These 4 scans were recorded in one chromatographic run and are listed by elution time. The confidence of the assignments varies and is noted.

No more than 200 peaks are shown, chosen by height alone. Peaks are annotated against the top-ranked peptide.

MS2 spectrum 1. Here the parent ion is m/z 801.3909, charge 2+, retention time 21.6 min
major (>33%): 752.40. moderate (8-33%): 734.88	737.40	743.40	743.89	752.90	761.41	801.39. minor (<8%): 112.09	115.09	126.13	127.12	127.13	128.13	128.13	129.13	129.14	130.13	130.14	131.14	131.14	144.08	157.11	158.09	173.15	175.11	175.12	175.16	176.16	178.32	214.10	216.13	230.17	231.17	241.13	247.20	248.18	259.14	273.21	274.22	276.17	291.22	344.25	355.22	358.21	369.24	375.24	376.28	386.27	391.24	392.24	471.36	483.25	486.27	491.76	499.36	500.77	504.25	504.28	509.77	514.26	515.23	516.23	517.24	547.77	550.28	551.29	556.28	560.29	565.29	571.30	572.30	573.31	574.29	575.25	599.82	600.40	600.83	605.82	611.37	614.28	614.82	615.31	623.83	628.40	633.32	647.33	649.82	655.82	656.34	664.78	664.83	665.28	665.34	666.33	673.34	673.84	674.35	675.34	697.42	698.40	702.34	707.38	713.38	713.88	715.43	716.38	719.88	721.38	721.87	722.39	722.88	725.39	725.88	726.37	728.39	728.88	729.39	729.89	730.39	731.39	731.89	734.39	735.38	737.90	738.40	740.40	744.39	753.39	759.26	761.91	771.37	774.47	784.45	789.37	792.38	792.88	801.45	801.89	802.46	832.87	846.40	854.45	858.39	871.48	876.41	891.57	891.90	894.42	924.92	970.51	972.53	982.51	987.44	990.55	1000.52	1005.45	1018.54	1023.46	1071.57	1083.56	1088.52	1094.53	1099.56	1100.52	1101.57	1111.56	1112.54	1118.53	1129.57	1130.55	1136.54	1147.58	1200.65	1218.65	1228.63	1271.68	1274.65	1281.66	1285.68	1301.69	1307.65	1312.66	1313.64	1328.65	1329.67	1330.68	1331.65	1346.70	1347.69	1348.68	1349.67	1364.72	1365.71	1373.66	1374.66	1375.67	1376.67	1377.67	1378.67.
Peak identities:
175.12 → y1
276.17 → y2
375.24 → y3
504.28 → y4
633.32 → y5
386.27 → b1
499.36 → b2
628.40 → b3
614.28 → b8(2+)
157.11 → y1-H2O
158.09 → y1-NH3
259.14 → y2-NH3
358.21 → y3-NH3
486.27 → y4-H2O
615.31 → y5-H2O
702.34 → y6-H2O
789.37 → y7-H2O
876.41 → y8-H3PO4
1005.45 → y9-H3PO4
1118.53 → y10-H3PO4
611.37 → b3-NH3
697.42 → b4-H3PO4
784.45 → b5-H3PO4
871.48 → b6-H3PO4
1000.52 → b7-H3PO4
500.77 → b7-H3PO4(2+)
1129.57 → b8-H3PO4
565.29 → b8-H3PO4(2+)
1228.63 → b9-H3PO4
614.82 → b9-H3PO4(2+)
665.34 → b10-H3PO4(2+)
471.36 → a2
600.40 → a3
752.40 → parent-H3PO4(2+)
792.38 → parent-H2O(2+)
801.39 → parent(2+)
112.09 → Imm-R-NH3
230.17 → whole tag
126.13 → tag reporter
127.12 → tag reporter
127.13 → tag reporter
128.13 → tag reporter
128.13 → tag reporter
129.13 → tag reporter
129.14 → tag reporter
130.13 → tag reporter
130.14 → tag reporter
131.14 → tag reporter
131.14 → tag reporter
231.17 → whole tag isotope
752.90 → parent-H3PO4(2+) isotope
801.89 → parent(2+) isotope
Assignment: (+229.16)-RLES(+79.97)SSEEVTR
Estimated confidence: 0.40
Lower-ranked matches: (+229.16)-RLESSS(+79.97)EEVTR (0.30); (+229.16)-RLESS(+79.97)SEEVTR (0.25)
Positional isomers that this scan does not fully resolve.
Precursor neutral mass: 1600.767 Da

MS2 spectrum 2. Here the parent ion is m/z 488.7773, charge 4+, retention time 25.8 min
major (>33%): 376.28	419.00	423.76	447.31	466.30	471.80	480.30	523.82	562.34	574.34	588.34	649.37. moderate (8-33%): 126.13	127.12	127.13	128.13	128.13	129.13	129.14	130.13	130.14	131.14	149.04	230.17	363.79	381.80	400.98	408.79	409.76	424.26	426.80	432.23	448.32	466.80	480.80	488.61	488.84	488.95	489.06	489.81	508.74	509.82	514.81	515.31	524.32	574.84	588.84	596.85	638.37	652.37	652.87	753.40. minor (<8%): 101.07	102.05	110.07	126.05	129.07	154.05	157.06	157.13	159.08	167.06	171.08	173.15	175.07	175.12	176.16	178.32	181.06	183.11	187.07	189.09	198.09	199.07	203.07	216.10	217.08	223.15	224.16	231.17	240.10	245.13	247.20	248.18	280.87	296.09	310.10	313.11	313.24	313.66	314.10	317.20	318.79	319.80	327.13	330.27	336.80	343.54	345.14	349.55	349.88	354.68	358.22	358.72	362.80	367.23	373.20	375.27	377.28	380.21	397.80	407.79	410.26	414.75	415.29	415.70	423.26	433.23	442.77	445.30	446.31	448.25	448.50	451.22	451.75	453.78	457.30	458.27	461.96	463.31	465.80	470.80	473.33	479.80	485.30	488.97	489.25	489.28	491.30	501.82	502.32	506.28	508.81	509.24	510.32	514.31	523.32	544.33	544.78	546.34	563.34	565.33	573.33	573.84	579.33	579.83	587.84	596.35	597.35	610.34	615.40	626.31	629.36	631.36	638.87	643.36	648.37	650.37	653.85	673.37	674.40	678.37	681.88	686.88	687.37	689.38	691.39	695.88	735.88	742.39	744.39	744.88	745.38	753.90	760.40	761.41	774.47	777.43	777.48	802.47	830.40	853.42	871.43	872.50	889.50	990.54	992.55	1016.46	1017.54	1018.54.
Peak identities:
376.28 → y1
447.31 → y2
224.16 → y2(2+)
562.34 → y3
649.37 → y4
777.43 → y5
317.20 → b1
432.23 → b2
423.76 → b4(2+)
480.30 → b5(2+)
523.82 → b6(2+)
588.34 → b7(2+)
652.37 → b8(2+)
695.88 → b9(2+)
753.40 → b10(2+)
544.33 → y3-H2O
631.36 → y4-H2O
760.40 → y5-NH3
380.21 → y5-H2O(2+)
414.75 → b4-H2O(2+)
514.81 → b6-H2O(2+)
579.33 → b7-H2O(2+)
643.36 → b8-H2O(2+)
686.88 → b9-H2O(2+)
744.39 → b10-H2O(2+)
744.88 → b10-NH3(2+)
159.08 → internal DA-CO
175.07 → internal SD-CO
187.07 → internal DA
189.09 → internal SE-CO
198.09 → internal QS-H2O
199.07 → internal SE-H2O
203.07 → internal SD
216.10 → internal QS
217.08 → internal SE
327.13 → internal SEQ-H2O
345.14 → internal SEQ
415.29 → internal GK(+229.16)
615.40 → internal GK(+229.16)IS
101.07 → Imm-Q
102.05 → Imm-E
230.17 → whole tag
126.13 → tag reporter
127.12 → tag reporter
127.13 → tag reporter
128.13 → tag reporter
128.13 → tag reporter
129.13 → tag reporter
129.14 → tag reporter
130.13 → tag reporter
130.14 → tag reporter
131.14 → tag reporter
231.17 → whole tag isotope
377.28 → y1 isotope
424.26 → b4(2+) isotope
433.23 → b2 isotope
448.32 → y2 isotope
480.80 → b5(2+) isotope
515.31 → b6-H2O(2+) isotope
524.32 → b6(2+) isotope
563.34 → y3 isotope
579.83 → b7-H2O(2+) isotope
588.84 → b7(2+) isotope
650.37 → y4 isotope
652.87 → b8(2+) isotope
745.38 → b10-NH3(2+) isotope
753.90 → b10(2+) isotope
761.41 → y5-NH3 isotope
Assignment: (+229.16)-SDGK(+229.16)ISEQSDAK(+229.16)
Estimated confidence: 0.99
Theoretical neutral mass: 1951.0831 Da; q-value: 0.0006; Protein: ATP synthase F(1) complex subunit alpha, mitochondrial (Atp5f1a, Q03265); Protein positions: 528-539; Precursor neutral mass: 1951.080 Da
Likely co-fragmented peptide: (+229.16)-HSGDFGADAQGAM(+15.99)SK(+229.16), charge 4, m/z 488.99; its peaks: y2 463.31, y3 610.34, b4 626.31, b6 830.40, b8 1016.46

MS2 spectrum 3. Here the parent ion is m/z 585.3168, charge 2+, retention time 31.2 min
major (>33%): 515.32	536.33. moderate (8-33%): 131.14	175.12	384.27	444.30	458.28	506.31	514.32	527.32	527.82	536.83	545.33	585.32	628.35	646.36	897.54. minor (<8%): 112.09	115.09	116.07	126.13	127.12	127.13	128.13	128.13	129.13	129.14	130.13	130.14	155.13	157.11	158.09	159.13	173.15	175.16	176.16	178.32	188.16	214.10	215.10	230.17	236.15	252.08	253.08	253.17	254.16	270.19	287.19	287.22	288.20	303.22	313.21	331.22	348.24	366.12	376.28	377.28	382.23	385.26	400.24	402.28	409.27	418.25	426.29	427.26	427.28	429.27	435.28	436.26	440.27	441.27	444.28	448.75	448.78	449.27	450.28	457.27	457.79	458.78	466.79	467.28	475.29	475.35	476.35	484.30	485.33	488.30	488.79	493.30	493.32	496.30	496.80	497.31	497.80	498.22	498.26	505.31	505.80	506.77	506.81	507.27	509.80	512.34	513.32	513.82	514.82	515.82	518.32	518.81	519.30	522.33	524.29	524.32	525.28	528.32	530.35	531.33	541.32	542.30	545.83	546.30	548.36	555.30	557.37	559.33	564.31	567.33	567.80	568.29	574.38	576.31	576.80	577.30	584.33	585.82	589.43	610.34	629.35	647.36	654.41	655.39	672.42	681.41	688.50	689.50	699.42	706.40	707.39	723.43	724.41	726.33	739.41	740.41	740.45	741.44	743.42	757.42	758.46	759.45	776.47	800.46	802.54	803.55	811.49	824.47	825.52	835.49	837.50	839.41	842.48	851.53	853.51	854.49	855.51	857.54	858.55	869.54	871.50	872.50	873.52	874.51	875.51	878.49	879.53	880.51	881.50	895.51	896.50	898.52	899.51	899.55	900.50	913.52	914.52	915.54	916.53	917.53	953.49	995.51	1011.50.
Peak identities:
175.12 → y1
331.22 → y2
444.30 → y3
559.33 → y4
672.42 → y5
759.45 → y6
498.22 → b2
726.33 → b4
839.41 → b5
995.51 → b6
498.26 → b6(2+)
157.11 → y1-H2O
158.09 → y1-NH3
313.21 → y2-H2O
426.29 → y3-H2O
427.28 → y3-NH3
541.32 → y4-H2O
542.30 → y4-NH3
654.41 → y5-H2O
655.39 → y5-NH3
400.24 → b2-H3PO4
513.32 → b3-H3PO4
628.35 → b4-H3PO4
741.44 → b5-H3PO4
897.54 → b6-H3PO4
449.27 → b6-H3PO4(2+)
536.33 → parent-H3PO4(2+)
576.31 → parent-H2O(2+)
576.80 → parent-NH3(2+)
585.32 → parent(2+)
270.19 → internal LR
112.09 → Imm-R-NH3
230.17 → whole tag
126.13 → tag reporter
127.12 → tag reporter
127.13 → tag reporter
128.13 → tag reporter
128.13 → tag reporter
129.13 → tag reporter
129.14 → tag reporter
130.13 → tag reporter
130.14 → tag reporter
131.14 → tag reporter
536.83 → parent-H3PO4(2+) isotope
577.30 → parent-NH3(2+) isotope
585.82 → parent(2+) isotope
629.35 → b4-H3PO4 isotope
Assignment: (+229.16)-T(+79.97)SLDLRR
Estimated confidence: 0.55
Lower-ranked matches: (+229.16)-TS(+79.97)LDLRR (0.35); (+229.16)-TS(+79.97)LDRLR (0.05)
Precursor neutral mass: 1168.619 Da

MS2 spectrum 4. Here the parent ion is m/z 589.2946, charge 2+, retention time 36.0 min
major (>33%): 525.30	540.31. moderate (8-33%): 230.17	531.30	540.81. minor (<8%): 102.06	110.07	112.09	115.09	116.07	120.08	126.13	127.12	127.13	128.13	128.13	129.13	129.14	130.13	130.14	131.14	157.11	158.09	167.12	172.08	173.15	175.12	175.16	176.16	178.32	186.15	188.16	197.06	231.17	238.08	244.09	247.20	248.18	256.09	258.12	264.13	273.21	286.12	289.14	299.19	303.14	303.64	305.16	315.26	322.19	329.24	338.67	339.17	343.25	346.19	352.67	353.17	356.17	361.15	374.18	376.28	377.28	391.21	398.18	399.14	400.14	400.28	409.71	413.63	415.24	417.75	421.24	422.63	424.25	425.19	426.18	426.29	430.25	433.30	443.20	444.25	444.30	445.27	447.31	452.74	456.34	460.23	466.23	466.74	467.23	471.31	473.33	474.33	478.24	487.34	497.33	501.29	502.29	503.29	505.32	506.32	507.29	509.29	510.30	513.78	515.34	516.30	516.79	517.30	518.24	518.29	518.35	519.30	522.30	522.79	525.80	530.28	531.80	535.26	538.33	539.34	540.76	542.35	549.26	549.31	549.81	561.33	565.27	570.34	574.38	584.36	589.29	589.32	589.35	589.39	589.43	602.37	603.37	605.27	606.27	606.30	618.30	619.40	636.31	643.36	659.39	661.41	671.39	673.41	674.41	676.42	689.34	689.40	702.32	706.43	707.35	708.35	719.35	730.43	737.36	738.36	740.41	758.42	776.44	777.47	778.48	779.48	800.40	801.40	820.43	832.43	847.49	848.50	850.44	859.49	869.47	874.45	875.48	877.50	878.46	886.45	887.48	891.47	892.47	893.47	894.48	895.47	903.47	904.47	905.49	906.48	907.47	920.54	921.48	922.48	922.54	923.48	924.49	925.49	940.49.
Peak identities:
175.12 → y1
322.19 → y2
343.25 → b1
444.30 → b2
515.34 → b3
602.37 → b4
157.11 → y1-H2O
158.09 → y1-NH3
305.16 → y2-NH3
391.21 → y3-H2O
478.24 → y4-H3PO4
565.27 → y5-H3PO4
636.31 → y6-H3PO4
737.36 → y7-H3PO4
426.29 → b2-H2O
497.33 → b3-H2O
584.36 → b4-H2O
671.39 → b5-H3PO4
758.42 → b6-H3PO4
905.49 → b7-H3PO4
315.26 → a1
487.34 → a3
574.38 → a4
540.31 → parent-H3PO4(2+)
112.09 → Imm-R-NH3
120.08 → Imm-F
230.17 → whole tag
126.13 → tag reporter
127.12 → tag reporter
127.13 → tag reporter
128.13 → tag reporter
128.13 → tag reporter
129.13 → tag reporter
129.14 → tag reporter
130.13 → tag reporter
130.14 → tag reporter
131.14 → tag reporter
231.17 → whole tag isotope
540.81 → parent-H3PO4(2+) isotope
603.37 → b4 isotope
738.36 → y7-H3PO4 isotope
Assignment: (+229.16)-ITASS(+79.97)SFR
Estimated confidence: 0.55
Lower-ranked matches: (+229.16)-ITASSS(+79.97)FR (0.40)
Positional isomers that this scan does not fully resolve.
Protein: Endophilin-A2 (Sh3gl1, Q62419); Protein positions: 283-290; Precursor neutral mass: 1176.575 Da

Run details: Organism of origin: Mus musculus. Conditions of this sample: strain: C57BL/6J; material: quadriceps muscle; extract: TiO2 phosphopeptide enrichment (acetyl-lysine flow-through); sex: male; mixed groups: young, aged, aged + Corylin, pooled reference. The proteins underwent trypsin digestion. The instrument in this experiment was Orbitrap Fusion Lumos.